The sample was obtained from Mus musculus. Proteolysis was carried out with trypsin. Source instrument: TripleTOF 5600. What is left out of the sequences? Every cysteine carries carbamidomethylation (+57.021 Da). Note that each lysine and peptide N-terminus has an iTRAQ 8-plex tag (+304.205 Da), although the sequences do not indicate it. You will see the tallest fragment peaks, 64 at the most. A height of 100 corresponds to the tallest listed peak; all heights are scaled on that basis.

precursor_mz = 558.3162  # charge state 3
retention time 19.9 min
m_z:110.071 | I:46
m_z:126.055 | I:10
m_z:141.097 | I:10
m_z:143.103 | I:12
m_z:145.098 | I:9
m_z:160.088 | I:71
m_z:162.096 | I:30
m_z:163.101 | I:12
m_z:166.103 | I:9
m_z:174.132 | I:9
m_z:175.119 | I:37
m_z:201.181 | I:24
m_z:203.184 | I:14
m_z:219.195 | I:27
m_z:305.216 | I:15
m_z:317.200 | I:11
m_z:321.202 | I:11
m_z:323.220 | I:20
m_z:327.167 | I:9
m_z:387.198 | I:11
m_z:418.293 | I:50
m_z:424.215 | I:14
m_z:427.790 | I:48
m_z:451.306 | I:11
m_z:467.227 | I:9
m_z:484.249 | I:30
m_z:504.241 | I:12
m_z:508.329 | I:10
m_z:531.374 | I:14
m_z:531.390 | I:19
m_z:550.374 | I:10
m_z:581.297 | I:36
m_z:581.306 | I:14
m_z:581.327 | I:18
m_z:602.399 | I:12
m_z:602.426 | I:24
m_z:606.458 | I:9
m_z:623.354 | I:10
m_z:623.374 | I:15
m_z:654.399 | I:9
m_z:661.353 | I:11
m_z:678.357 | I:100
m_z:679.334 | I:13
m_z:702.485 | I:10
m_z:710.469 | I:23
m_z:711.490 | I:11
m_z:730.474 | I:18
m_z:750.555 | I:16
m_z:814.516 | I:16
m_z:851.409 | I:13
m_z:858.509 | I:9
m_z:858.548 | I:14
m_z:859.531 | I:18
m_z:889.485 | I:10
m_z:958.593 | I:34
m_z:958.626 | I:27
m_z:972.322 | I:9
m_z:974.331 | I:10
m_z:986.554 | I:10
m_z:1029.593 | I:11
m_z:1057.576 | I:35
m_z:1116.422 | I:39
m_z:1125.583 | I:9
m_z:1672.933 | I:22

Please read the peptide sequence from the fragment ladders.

The 3+ precursor ion, m/z 558.3162, has neutral mass 1671.927 Da.

We read the y series from the C-terminus, starting from water plus a proton (19.018):
y1 175.119: +156.101 = R
y3 387.198: +212.079 = a gap that may be D + P (this step gives no order)
y4 484.249: +97.051 = P
y5 581.306: +97.057 = P
y6 678.357: +97.051 = P
Remainder from the last y ion to MH+: 994.58 = an unread stretch

Beginning at a proton (1.007), read the b ions from the N-terminus:
b1 418.293: +417.286 = L/I with the terminal +304.21
b2 531.374: +113.081 = L/I
b3 602.426: +71.052 = A
b4 730.474: +128.048 = Q
b5 858.548: +128.074 = Q

Joining the ladders at b 858.548 and y 678.357: 137.04 = H

What the steps support is LLAQQHPPP<212.079>R; they leave the rest open. Any L could be I.

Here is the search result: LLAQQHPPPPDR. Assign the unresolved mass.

The gap of 212.079 is PD, calculated 212.080.
Total: 1671.936 Da calculated, 1671.927 Da from the precursor.

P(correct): 99%
Peak assignments: 110.071 -> H immonium, 175.119 -> y1, 387.198 -> y3, 418.293 -> b1, 467.227 -> y4-NH3, 484.249 -> y4, 531.374 -> b2, 581.306 -> y5, 602.426 -> b3, 678.357 -> y6, 702.485 -> a4, 730.474 -> b4, 858.548 -> b5, 1672.933 -> parent